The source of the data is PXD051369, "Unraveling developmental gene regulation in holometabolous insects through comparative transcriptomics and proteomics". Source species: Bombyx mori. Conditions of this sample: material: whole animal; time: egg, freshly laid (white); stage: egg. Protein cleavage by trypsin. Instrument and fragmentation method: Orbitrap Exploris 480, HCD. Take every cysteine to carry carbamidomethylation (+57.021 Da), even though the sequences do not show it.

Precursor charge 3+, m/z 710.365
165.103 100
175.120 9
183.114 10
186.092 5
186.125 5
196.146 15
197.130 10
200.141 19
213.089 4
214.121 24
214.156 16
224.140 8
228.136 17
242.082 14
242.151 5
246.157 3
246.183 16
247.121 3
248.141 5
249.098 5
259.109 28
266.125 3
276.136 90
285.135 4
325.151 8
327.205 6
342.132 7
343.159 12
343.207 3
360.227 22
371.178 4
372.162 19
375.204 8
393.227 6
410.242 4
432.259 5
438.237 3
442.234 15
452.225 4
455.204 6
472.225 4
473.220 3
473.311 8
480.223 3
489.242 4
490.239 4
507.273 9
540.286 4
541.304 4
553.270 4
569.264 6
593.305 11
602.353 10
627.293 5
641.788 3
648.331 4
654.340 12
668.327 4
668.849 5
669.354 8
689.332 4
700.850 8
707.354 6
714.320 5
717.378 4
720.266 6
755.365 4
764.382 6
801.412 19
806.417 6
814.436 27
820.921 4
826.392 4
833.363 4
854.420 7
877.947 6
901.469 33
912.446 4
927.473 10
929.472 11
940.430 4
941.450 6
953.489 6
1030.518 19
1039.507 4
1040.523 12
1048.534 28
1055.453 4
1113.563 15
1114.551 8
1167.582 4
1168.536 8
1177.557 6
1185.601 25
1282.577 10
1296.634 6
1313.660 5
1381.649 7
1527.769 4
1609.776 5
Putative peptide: FQVNIDVQHFSPDEINVK
Est. probability: 0.99
PTMs: none; Share of listed intensity explained: 42%; Bonds covered: 14 of 17; Protein: SHSP domain-containing protein (101736652, A0A8R1WFA8); Location: 102-119; Observed mass: 2128.073 Da; Order not shown by the fragments: F1-Q2, D6-V7, V17-K18
Ions assigned: [(276.136, "b2"), (901.469, "y8"), (259.109, "b2-NH3"), (1048.534, "y9"), (814.436, "y7"), (1185.601, "y10"), (360.227, "y3"), (1030.518, "y9-H2O"), (246.183, "y2"), (442.234, "y8-H2O++"), (593.305, "y10++"), (602.353, "y5"), (927.473, "y16++"), (473.311, "y4"), (375.204, "b3"), (342.132, "int. PDE"), (1296.634, "y11-NH3"), (877.947, "y15++"), (327.205, "int. VNI"), (764.382, "y13++"), (569.264, "int. PDEIN"), (248.141, "a2"), (1313.660, "y11"), (472.225, "b4-NH3"), (668.327, "int. PDEINV"), (1527.769, "y13"), (755.365, "b13-H2O++"), (489.242, "b4"), (1167.582, "y10-H2O"), (820.921, "y14++"), (717.378, "y6"), (648.331, "y11-H2O++"), (480.223, "int. DVQH")]
Looks chimeric with: QIM(ox)TQFFNFAR (2+), giving y1 175.120, b2 242.151, y2 246.157, y3 393.227, b4 490.239, y4 507.273, y5 654.340, y6 801.412, y7 929.472, y9 1177.557